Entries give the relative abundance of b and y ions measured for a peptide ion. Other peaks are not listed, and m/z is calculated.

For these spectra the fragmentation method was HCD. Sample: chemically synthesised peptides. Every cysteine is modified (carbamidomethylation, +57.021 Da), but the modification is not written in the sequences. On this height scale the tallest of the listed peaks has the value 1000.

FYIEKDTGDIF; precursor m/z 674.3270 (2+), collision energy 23
166.0863 : 450 <y1>
279.1703 : 140 <y2>
311.1390 : 450 <b2>
424.2231 : 80 <b3>
451.2187 : 20 <y4>
519.2611 : 50 <y9 2+>
535.2455 : 320 <b9 2+>
552.2664 : 10 <y5>
553.2657 : 50 <b4>
591.7875 : 210 <b10 2+>
600.7928 : 20 <y10 2+>
667.2933 : 10 <y6>
681.3607 : 20 <b5>
795.3883 : 110 <y7>
796.3876 : 60 <b6>
897.4352 : 50 <b7>
924.4309 : 270 <y8>
954.4567 : 30 <b8>
1037.5150 : 680 <y9>
1069.4836 : 1000 <b9>
1182.5677 : 440 <b10>
1200.5782 : 60 <y10>

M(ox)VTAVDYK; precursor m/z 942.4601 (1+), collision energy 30
147.1128 : 150 <y1>
247.1111 : 690 <b2>
310.1761 : 1000 <y2>
348.1588 : 360 <b3>
419.1959 : 620 <b4>
425.2031 : 660 <y3>
518.2643 : 320 <b5>
524.2715 : 640 <y4>
595.3086 : 400 <y5>
633.2913 : 520 <b6>
696.3563 : 640 <y6>
796.3546 : 100 <b7>

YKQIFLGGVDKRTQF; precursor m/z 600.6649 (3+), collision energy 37
166.0863 : 80 <y1>
292.1656 : 290 <b2>
340.1979 : 80 <y5 2+>
397.7114 : 80 <y6 2+>
420.2242 : 260 <b3>
447.2456 : 40 <y7 2+>
475.7563 : 90 <y8 2+>
504.2671 : 360 <y9 2+>
533.3082 : 80 <b4>
551.2936 : 140 <y4>
560.8091 : 380 <y10 2+>
561.3031 : 150 <b10 2+>
634.3433 : 370 <y11 2+>
679.3886 : 840 <y5>
680.3766 : 240 <b5>
690.8853 : 220 <y12 2+>
754.9146 : 150 <y13 2+>
794.4155 : 430 <y6>
818.9621 : 50 <y14 2+>
893.4839 : 80 <y7>
907.5036 : 30 <b8>
950.5054 : 200 <y8>
1007.5269 : 1000 <y9>
1120.6110 : 420 <y10>
1121.5990 : 180 <b10>
1267.6793 : 350 <y11>
1380.7634 : 30 <y12>

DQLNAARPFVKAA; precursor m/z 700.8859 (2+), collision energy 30
161.0921 : 105 <y2>
244.0928 : 1000 <b2>
289.1870 : 421 <y3>
357.1768 : 211 <b3>
388.2554 : 53 <y4>
542.2569 : 158 <b5>
556.7960 : 105 <b10 2+>
579.3431 : 211 <y11 2+>
632.3766 : 105 <y6>
643.3724 : 105 <y12 2+>
656.3621 : 947 <b12 2+>
769.3951 : 263 <b7>
788.4777 : 105 <y7>
859.5148 : 158 <y8>
930.5519 : 211 <y9>
1013.5163 : 158 <b9>
1044.5948 : 368 <y10>
1112.5847 : 684 <b10>
1157.6790 : 263 <y11>
1240.6797 : 53 <b11>

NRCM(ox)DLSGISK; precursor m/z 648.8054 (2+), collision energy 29
147.1128 : 265 <y1>
234.1448 : 1000 <y2>
271.1513 : 29 <b2>
347.2289 : 88 <y3>
404.2504 : 118 <y4>
447.1838 : 29 <b7 2+>
475.6946 : 88 <b8 2+>
491.2824 : 147 <y5>
575.7526 : 59 <b10 2+>
591.7839 : 29 <y10 2+>
604.3665 : 294 <y6>
693.2443 : 353 <b5>
806.3284 : 147 <b6>
893.3604 : 118 <b7>
950.3818 : 588 <b8>
1063.4659 : 500 <b9>
1150.4979 : 177 <b10>

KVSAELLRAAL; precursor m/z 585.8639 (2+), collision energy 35
132.1019 : 25 <y1>
228.1707 : 136 <b2>
315.2027 : 25 <b3>
386.2398 : 12 <b4>
430.2773 : 62 <y4>
449.2794 : 25 <b8 2+>
484.7980 : 12 <b9 2+>
515.2824 : 12 <b5>
520.3166 : 37 <b10 2+>
543.3613 : 86 <y5>
628.3665 : 12 <b6>
656.4454 : 136 <y6>
785.4880 : 123 <y7>
856.5251 : 136 <y8>
943.5571 : 1000 <y9>
1042.6255 : 309 <y10>

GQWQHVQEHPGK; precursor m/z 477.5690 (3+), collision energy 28
147.1128 : 20 <y1>
186.0873 : 240 <b2>
204.1343 : 20 <y2>
301.1870 : 240 <y3>
372.1666 : 20 <b3>
397.7114 : 30 <y7 2+>
438.2459 : 30 <y4>
530.2701 : 90 <y9 2+>
565.7599 : 20 <b9 2+>
567.2885 : 30 <y5>
623.3098 : 1000 <y10 2+>
695.3471 : 60 <y6>
794.4155 : 60 <y7>
931.4744 : 110 <y8>